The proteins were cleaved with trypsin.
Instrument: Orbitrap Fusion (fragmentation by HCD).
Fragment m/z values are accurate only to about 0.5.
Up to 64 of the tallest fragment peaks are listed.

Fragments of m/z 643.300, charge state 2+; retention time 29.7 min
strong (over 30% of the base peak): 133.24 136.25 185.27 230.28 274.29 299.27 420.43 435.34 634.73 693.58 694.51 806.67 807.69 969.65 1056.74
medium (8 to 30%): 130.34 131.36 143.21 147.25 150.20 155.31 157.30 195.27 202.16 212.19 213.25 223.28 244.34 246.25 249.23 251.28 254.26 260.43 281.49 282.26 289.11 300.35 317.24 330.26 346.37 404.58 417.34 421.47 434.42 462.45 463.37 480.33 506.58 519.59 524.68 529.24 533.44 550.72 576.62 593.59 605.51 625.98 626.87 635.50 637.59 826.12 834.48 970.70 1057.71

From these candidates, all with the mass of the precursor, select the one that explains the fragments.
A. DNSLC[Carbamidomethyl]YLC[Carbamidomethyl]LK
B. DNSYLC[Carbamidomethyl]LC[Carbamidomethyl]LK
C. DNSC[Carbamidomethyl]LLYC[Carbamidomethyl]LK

B
Match counts for b and y ions: 9 for A, 13 for B and 8 for C.

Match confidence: 99%
Peak identities: 136.25 imm(Y) | 147.25 y1 | 212.19 b2-H2O | 213.25 b2-NH3 | 230.28 b2 | 260.43 y2 | 299.27 b3-H2O | 317.24 b3 | 420.43 y3 | 421.47 y3 isotope | 462.45 b4-H2O | 480.33 b4 | 529.24 y8++ | 533.44 y4 | 593.59 b5 | 634.73 prec-H2O++ | 693.58 y5 | 694.51 y5 isotope | 806.67 y6 | 807.69 y6 isotope | 969.65 y7 | 970.70 y7 isotope | 1056.74 y8 | 1057.71 y8 isotope